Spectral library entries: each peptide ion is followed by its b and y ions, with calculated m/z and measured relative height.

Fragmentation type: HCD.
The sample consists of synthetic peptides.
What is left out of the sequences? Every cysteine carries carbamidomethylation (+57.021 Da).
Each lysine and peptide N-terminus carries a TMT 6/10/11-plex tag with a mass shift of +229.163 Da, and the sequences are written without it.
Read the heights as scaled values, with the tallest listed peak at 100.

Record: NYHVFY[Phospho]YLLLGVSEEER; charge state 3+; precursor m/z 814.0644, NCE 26
> '175.119': 3 (y(1))
> '304.162': 3 (y(2))
> '322.671': 5 (b(3)++)
> '372.206': 10 (b(4)++)
> '433.204': 3 (y(3))
> '445.740': 7 (b(5)++)
> '562.247': 5 (y(4))
> '567.255': 46 (b(6)++)
> '644.335': 6 (b(3))
> '648.786': 100 (b(7)++)
> '649.279': 85 (y(5))
> '705.328': 98 (b(8)++)
> '743.404': 7 (b(4))
> '748.347': 14 (y(6))
> '761.870': 50 (b(9)++)
> '805.369': 80 (y(7))
> '818.412': 10 (b(10)++)
> '846.923': 10 (b(11)++)
> '890.472': 2 (b(5))
> '896.457': 3 (b(12)++)
> '918.453': 37 (y(8))
> '1031.537': 24 (y(9))
> '1144.621': 7 (y(10))
> '1307.684': 4 (y(11))
> '1550.714': 2 (y(12))

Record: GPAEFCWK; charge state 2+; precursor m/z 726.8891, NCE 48
> '287.192': 100 (b(1))
> '376.276': 64 (y(1))
> '384.244': 21 (b(2))
> '455.282': 53 (b(3))
> '562.355': 34 (y(2))
> '584.324': 95 (b(4))
> '722.386': 20 (y(3))
> '731.393': 18 (b(5))
> '869.454': 11 (y(4))
> '891.423': 7 (b(6))
> '998.497': 3 (y(5))
> '1069.534': 2 (y(6))
> '1166.587': 2 (y(7))

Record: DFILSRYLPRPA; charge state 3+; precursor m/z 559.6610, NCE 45
> '187.108': 79 (y(2))
> '343.209': 4 (y(3))
> '345.197': 67 (b(1))
> '440.262': 49 (y(4))
> '480.275': 5 (y(8)++)
> '481.287': 52 (b(6)++)
> '492.266': 99 (b(2))
> '536.817': 5 (y(9)++)
> '553.346': 16 (y(5))
> '562.819': 23 (b(7)++)
> '605.350': 100 (b(3))
> '619.361': 19 (b(8)++)
> '666.893': 27 (y(11)++)
> '667.887': 10 (b(9)++)
> '716.409': 27 (y(6))
> '718.434': 24 (b(4))
> '805.466': 11 (b(5))

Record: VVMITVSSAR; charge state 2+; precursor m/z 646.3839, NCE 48
> '175.119': 93 (y(1))
> '246.156': 16 (y(2))
> '329.239': 98 (b(1))
> '333.188': 12 (y(3))
> '420.220': 12 (y(4))
> '428.307': 85 (b(2))
> '519.289': 9 (y(5))
> '559.348': 100 (b(3))
> '620.336': 11 (y(6))
> '672.432': 45 (b(4))
> '733.420': 10 (y(7))
> '773.479': 26 (b(5))
> '864.461': 10 (y(8))
> '872.548': 2 (b(6))
> '963.529': 15 (y(9))
> '1117.649': 3 (b(9))

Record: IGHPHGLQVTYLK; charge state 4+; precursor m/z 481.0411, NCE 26
> '245.184': 7 (y(2)++)
> '326.715': 5 (y(3)++)
> '343.254': 1 (b(1))
> '357.208': 20 (b(8)+++)
> '376.276': 100 (y(1))
> '386.227': 3 (b(5)++)
> '390.231': 2 (b(9)+++)
> '414.738': 6 (b(6)++)
> '423.914': 30 (b(10)+++)
> '471.280': 21 (b(7)++)
> '478.268': 2 (b(11)+++)
> '489.360': 81 (y(2))
> '535.309': 99 (b(8)++)
> '537.335': 14 (b(3))
> '584.843': 61 (b(9)++)
> '634.387': 5 (b(4))
> '635.367': 31 (b(10)++)
> '652.423': 62 (y(3))
> '716.899': 13 (b(11)++)
> '753.471': 12 (y(4))
> '771.446': 2 (b(5))
> '941.552': 1 (b(7))

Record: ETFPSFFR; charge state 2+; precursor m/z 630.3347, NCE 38
> '175.119': 100 (y(1))
> '322.187': 10 (y(2))
> '359.213': 45 (b(1))
> '451.232': 7 (y(7)++)
> '460.260': 38 (b(2))
> '469.256': 5 (y(3))
> '556.288': 3 (y(4))
> '607.329': 53 (b(3))
> '653.341': 19 (y(5))
> '704.382': 3 (b(4))
> '791.414': 28 (b(5))
> '800.409': 9 (y(6))
> '901.457': 21 (y(7))
> '938.482': 15 (b(6))
> '1085.551': 9 (b(7))

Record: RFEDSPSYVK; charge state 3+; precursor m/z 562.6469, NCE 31
> '331.695': 6 (b(3)++)
> '376.276': 33 (y(1))
> '389.208': 100 (b(4)++)
> '411.750': 8 (y(5)++)
> '432.724': 19 (b(5)++)
> '475.344': 34 (y(2))
> '524.767': 19 (b(7)++)
> '606.298': 19 (b(8)++)
> '638.407': 19 (y(3))
> '655.833': 11 (b(9)++)
> '725.440': 24 (y(4))
> '777.409': 13 (b(4))
> '822.492': 28 (y(5))
> '864.441': 12 (b(5))
> '909.524': 47 (y(6))
> '1048.526': 9 (b(7))
> '1211.589': 5 (b(8))

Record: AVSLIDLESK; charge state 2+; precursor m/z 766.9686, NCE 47
> '301.207': 100 (b(1))
> '376.276': 18 (y(1))
> '400.276': 46 (b(2))
> '463.308': 23 (y(2))
> '487.308': 59 (b(3))
> '592.350': 7 (y(3))
> '600.392': 19 (b(4))
> '705.434': 9 (y(4))
> '713.476': 5 (b(5))
> '820.461': 4 (y(5))
> '828.503': 18 (b(6))
> '933.545': 2 (y(6))
> '941.587': 1 (b(7))

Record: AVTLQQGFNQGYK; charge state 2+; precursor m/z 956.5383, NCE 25
> '301.207': 57 (b(1))
> '376.276': 78 (y(1))
> '400.276': 97 (b(2))
> '501.323': 68 (b(3))
> '539.339': 21 (y(2))
> '585.809': 2 (y(8)++)
> '596.361': 60 (y(3))
> '614.407': 86 (b(4))
> '706.380': 4 (y(10)++)
> '724.419': 30 (y(4))
> '742.466': 91 (b(5))
> '756.904': 4 (y(11)++)
> '806.438': 9 (y(12)++)
> '838.462': 44 (y(5))
> '870.525': 85 (b(6))
> '927.546': 22 (b(7))
> '985.530': 24 (y(6))
> '1042.552': 100 (y(7))
> '1074.615': 30 (b(8))
> '1170.610': 66 (y(8))
> '1188.657': 22 (b(9))
> '1298.669': 66 (y(9))
> '1316.716': 29 (b(10))
> '1373.737': 12 (b(11))
> '1411.753': 32 (y(10))
> '1512.801': 58 (y(11))
> '1536.801': 24 (b(12))
> '1611.869': 22 (y(12))